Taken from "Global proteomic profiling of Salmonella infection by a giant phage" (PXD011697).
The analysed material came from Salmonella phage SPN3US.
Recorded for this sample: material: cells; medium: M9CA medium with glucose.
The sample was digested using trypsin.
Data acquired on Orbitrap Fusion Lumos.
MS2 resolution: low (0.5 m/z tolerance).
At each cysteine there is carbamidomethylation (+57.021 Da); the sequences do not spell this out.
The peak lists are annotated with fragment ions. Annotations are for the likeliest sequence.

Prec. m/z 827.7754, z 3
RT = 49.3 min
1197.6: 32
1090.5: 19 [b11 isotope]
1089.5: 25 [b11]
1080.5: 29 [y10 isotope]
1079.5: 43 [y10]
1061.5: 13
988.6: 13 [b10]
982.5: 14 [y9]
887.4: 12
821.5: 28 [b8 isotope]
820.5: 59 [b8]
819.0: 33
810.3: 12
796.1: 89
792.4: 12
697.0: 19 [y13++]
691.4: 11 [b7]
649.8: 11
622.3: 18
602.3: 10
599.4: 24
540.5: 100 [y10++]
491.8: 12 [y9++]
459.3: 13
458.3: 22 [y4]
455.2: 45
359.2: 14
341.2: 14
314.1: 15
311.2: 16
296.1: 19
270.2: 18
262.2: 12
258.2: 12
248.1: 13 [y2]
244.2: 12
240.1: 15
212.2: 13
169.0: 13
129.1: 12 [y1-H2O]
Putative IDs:
1. AVRPAPVEPATPSEPPQNANPITK [fairly high, 90%]
Elemental formula: C109H177N31O35 | Theoretical neutral mass: 2480.3023 Da | Cleavages seen: 8 of 23 | Neutral mass: 2480.304 Da | Order not shown by the fragments: A1-V7, P9-A10, P12-E14, P16-N20, P21-I22, T23-K24